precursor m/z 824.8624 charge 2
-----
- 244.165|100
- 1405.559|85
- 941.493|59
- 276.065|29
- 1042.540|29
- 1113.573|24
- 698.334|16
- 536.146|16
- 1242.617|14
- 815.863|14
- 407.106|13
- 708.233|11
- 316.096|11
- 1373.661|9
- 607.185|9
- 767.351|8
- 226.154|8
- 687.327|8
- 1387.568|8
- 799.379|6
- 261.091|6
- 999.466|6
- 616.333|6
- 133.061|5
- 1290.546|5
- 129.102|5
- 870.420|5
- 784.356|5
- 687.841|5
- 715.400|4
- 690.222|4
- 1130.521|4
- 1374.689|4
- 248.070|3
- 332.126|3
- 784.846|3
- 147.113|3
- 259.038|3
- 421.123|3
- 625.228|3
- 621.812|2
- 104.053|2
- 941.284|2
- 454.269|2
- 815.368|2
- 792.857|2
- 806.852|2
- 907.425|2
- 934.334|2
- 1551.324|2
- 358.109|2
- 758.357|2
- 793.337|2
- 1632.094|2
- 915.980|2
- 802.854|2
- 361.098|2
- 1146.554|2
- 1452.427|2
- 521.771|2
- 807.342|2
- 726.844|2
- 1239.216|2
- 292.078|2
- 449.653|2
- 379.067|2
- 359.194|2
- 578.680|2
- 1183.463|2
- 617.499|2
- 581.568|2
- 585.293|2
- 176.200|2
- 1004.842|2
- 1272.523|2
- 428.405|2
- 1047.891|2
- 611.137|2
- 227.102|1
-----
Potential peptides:
1. DC(+57.02)MEATPEVKEDPK	0.99
Modifications: carbamidomethylation on C2
Formula: C67H109N17O27S2
Backbone bonds with an ion: 11 of 13
Neutral mass: 1647.710 Da
Order taken from the database: P7-E8, K10-E11
Assignments: y2 = 244.165, b12 = 1405.559, y8 = 941.493, b2 = 276.065, y9 = 1042.540, y10 = 1113.573, int PEVKED = 698.334, b4 = 536.146, y11 = 1242.617, p-18(2+) = 815.863, b3 = 407.106, b6 = 708.233, y12 = 1373.661, b5 = 607.185, y13(2+) = 767.351, y2-18 = 226.154, y12(2+) = 687.327, b12-18 = 1387.568, int ME = 261.091, y5 = 616.333, b11 = 1290.546, y1-18 = 129.102, y6 = 715.400, b6-18 = 690.222, a2 = 248.070, int MEA = 332.126, y1 = 147.113, int C(+57.02)ME = 421.123, y11(2+) = 621.812, imm(M) = 104.053, int PEVK = 454.269, b8 = 934.334, y13-18(2+) = 758.357, y9(2+) = 521.771, int C(+57.02)M = 292.078, y3 = 359.194, b11-18 = 1272.523, int PE = 227.102

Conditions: Conditions of this sample: run type: standard. MS/MS fragmentation: HCD. The sample consists of synthetic peptides.